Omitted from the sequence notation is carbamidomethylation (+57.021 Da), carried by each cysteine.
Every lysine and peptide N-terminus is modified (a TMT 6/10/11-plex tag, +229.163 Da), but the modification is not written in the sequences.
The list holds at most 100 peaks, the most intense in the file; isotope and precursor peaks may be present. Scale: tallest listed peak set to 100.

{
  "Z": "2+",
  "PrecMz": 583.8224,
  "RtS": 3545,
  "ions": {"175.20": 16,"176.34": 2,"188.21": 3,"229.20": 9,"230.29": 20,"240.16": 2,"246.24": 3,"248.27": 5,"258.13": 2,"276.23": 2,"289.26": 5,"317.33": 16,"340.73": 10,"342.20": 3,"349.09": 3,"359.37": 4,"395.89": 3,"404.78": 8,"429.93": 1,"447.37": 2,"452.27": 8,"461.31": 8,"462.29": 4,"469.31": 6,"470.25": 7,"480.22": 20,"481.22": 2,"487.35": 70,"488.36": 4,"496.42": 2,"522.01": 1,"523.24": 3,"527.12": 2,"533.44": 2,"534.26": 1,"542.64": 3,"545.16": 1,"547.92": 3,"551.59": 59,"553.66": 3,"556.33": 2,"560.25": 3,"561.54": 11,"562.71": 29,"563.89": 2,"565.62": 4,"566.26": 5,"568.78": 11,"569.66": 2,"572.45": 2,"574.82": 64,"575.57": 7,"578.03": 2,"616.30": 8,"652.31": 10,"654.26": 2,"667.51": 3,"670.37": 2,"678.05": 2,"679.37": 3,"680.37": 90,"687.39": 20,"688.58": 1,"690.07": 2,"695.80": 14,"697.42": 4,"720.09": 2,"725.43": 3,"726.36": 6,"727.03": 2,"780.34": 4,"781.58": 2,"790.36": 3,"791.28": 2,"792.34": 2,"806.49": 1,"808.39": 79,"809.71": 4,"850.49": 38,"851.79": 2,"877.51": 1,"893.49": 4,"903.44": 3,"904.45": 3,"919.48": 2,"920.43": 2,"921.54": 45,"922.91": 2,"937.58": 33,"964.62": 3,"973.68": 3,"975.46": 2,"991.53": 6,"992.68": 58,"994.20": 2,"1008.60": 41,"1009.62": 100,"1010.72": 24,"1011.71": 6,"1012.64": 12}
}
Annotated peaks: 175.20 y1, 229.20 y2-17, 246.24 y2, 289.26 a1, 317.33 b1, 342.20 y3-17, 359.37 y3, 452.27 a2, 469.31 y4-18, 470.25 y4-17, 480.22 b2, 481.22 b2 isotope, 487.35 y4, 488.36 y4 isotope, 533.44 b3-18, 574.82 parent-18^2, 616.30 y5, 680.37 b4, 687.39 y6, 688.58 y6 isotope, 790.36 b5-18, 791.28 b5-18 isotope, 808.39 b5, 850.49 y7, 893.49 a6, 903.44 b6-18, 904.45 b6-17, 921.54 b6, 964.62 a7, 992.68 b7
Candidate sequences: {"SYAEQLAR": "99%"}
Modifications: only the fixed ones; Calculated mass: 1165.6294 Da; Source protein: Uncharacterized protein (PAPYR_6618, A0ABQ8UHY6); Location: 171-178; Neutral mass: 1165.630 Da; Residues the ladder does not order: none

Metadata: The sample was taken from Paratrimastix pyriformis. Recorded for this sample: material: cells; tmt channels: differential centrifugation subcellular fractions (LOPIT). The peptides result from digestion with trypsin. Acquisition: CID on Orbitrap Fusion. Fragment m/z values are accurate only to about 0.5.